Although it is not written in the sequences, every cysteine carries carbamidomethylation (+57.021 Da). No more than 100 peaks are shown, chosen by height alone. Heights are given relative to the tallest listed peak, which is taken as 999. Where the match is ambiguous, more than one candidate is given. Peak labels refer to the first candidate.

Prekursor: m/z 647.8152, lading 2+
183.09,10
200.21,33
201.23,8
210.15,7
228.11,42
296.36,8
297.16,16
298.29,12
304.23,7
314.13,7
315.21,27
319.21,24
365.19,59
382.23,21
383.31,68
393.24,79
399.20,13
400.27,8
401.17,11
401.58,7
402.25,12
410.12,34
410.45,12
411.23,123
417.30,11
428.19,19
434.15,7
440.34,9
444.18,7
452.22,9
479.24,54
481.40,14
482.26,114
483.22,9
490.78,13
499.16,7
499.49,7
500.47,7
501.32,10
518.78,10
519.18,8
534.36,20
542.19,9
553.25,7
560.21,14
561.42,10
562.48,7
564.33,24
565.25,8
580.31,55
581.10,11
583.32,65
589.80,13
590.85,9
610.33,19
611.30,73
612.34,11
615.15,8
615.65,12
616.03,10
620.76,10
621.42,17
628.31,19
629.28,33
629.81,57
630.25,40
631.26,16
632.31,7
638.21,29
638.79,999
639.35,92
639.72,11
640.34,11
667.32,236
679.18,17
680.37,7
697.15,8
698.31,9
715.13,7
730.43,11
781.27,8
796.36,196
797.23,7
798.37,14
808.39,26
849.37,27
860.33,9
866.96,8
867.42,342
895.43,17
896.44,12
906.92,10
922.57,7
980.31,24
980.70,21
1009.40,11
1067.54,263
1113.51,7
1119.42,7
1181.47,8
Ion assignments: 319.21 is y3 +TAK, 479.24 is y4 +C, 580.31 is y5 +T, 667.32 is y6 +S, 796.36 is y7 +E, 867.42 is y8 +A, 1067.54 is y10 +SI, 534.36 is y10(2+), 228.11 is b2 +QV, 315.21 is b3 +S, 849.37 is y8-18, 410.12 is b4-18, 411.23 is b4-17, 482.26 is b5-17, 611.30 is b6-17, 638.79 is precursor-18(2+), 483.22 is b5-17 13C, 612.34 is b6-17 13C, 797.23 is y7 13C
Candidate: QVSIAESTCTAK
Confidence: 99%
Calculated monoisotopic mass: 1293.6235 Da
Precursor error: -5.9 ppm
Matched intensity: 66%
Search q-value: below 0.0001
Order not shown by the fragments: Q1-V2, T10-K12

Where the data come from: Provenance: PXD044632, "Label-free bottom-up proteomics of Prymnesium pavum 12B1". The origin of the sample is Prymnesium parvum. The protein sample was treated with trypsin for digestion. Tandem mass spectra were obtained on Orbitrap Fusion by means of CID fragmentation. Fragments were measured at unit resolution, so match them within 0.5 m/z.